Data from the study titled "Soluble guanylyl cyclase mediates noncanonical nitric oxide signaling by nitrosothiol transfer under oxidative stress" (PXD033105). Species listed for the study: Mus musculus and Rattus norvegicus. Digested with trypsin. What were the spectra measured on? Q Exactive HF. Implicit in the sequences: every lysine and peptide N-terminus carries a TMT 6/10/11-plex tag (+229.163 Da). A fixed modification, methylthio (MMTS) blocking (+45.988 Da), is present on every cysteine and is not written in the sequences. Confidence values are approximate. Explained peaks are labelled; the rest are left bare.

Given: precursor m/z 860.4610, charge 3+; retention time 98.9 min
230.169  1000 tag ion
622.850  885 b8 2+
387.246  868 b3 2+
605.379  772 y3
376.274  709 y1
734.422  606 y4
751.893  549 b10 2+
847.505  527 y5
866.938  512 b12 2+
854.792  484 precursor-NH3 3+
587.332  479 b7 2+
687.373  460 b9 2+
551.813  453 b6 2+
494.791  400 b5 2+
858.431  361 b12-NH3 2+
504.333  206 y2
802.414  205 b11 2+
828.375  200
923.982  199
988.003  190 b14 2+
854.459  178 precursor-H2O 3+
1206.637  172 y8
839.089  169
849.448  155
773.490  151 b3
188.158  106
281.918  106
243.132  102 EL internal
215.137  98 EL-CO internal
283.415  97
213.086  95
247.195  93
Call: KADSQNAAEETELETQK [0.99]
Molecular formula: C100[13C]12H186N25[15N]3O40
Theoretical neutral mass: 2578.3695 Da
Mass error: -3.2 ppm
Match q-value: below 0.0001
Source protein: WD repeat-containing protein 44 (Wdr44, Q9R037)
Residues: 113-129
Organism: Rattus norvegicus